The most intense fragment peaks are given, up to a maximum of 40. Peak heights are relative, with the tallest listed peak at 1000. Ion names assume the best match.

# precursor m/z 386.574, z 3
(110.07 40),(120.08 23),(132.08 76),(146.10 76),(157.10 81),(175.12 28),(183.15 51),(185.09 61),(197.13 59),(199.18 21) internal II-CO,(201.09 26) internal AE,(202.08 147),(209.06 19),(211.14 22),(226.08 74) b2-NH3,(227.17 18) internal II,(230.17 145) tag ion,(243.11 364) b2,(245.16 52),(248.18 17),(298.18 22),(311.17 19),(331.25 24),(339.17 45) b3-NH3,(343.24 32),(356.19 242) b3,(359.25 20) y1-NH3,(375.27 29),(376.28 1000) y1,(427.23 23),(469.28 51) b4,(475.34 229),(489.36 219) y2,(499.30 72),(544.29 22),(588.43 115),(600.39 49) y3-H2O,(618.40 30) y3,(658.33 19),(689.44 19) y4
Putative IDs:
1. NQIIAEIK(+229.16) (moderate, 70%)
2. NQLLAEIK(+229.16) (very weak, 30%)
I/L variants: identical fragment masses.

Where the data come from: The sample originates from Chryseobacterium sp. P567. Experimental condition: strain: WX1; material: cells; time: 24 h; medium: doxycycline degradation medium. The proteins underwent trypsin digestion. Instrument: Orbitrap Exploris 480; fragmentation: HCD.